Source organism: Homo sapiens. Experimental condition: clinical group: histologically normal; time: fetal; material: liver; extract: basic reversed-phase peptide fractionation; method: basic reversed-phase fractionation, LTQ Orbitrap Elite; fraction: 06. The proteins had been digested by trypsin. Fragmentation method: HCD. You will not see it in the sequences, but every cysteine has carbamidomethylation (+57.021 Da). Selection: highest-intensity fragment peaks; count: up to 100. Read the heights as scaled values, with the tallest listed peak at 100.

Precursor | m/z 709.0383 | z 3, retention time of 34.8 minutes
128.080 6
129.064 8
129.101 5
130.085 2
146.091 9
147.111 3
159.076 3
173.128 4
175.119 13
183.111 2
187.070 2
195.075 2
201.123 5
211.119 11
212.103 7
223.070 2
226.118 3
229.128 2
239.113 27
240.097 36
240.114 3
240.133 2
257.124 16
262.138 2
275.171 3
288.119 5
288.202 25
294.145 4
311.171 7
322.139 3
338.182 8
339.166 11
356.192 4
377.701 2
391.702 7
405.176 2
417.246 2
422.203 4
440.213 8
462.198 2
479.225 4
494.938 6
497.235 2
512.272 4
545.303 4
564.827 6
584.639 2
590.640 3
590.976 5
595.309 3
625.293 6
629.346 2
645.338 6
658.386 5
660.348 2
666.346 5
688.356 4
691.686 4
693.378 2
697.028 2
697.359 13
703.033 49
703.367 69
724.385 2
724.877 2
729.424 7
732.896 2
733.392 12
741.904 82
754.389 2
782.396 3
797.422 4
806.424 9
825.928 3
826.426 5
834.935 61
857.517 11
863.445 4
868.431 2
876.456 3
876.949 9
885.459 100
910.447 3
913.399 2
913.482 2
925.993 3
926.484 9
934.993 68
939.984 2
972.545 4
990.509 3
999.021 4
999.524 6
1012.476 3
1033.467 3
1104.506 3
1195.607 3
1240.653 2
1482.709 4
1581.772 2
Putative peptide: QQVTGEPQERDKALQELR
Reliability: 99%
Mods: none; Theoretical neutral mass: 2124.0923 Da; Error: +0.3 ppm; Cleavages seen: 17 of 17; Protein match: Alpha-hemoglobin-stabilizing protein (AHSP, Q9NZD4); Position in protein: 54-71; Order not fixed by the main ion series: none
Ion assignments: y15^2+ = 885.459, y12^2+ = 741.904, p-NH3^3+ = 703.367, y16^2+ = 934.993, y14^2+ = 834.935, p-H2O^3+ = 703.033, b2-NH3 = 240.097, b2-H2O = 239.113, y2 = 288.202, b2 = 257.124, y1 = 175.119, y12-NH3^2+ = 733.392, y7 = 857.517, b3-NH3 = 339.166, y13^2+ = 806.424, y16-NH3^2+ = 926.484, y15-NH3^2+ = 876.949, b3-H2O = 338.182, b4-NH3 = 440.213, y6 = 729.424, y9^2+ = 564.827, b6-H2O = 625.293, y17^2+ isotope = 999.524, y14-NH3^2+ = 826.426, y17^3+ = 666.346, y5 = 658.386, int VT = 201.123, y15^3+ isotope = 590.976, int TGE = 288.119, y4 = 545.303, y17^2+ = 999.021, int VT-CO = 173.128, y8 = 972.545, y13-H2O^2+ = 797.422, b3 = 356.192, y15-H2O^2+ = 876.456, y17-NH3^2+ = 990.509, y16-H2O^2+ = 925.993, b16-H2O^2+ = 910.447, int TG = 159.076, int PQ = 226.118, b14-NH3^2+ = 782.396, y15^3+ = 590.640, y14-H2O^2+ = 825.928, b2-H2O isotope = 240.114, y10^2+ = 629.346, y11^2+ = 693.378, b5-NH3 = 497.235, int VT-H2O = 183.111, y3 = 417.246, int GE = 187.070, a2 = 229.128, y10-NH3 = 1240.653, y12-H2O^2+ = 732.896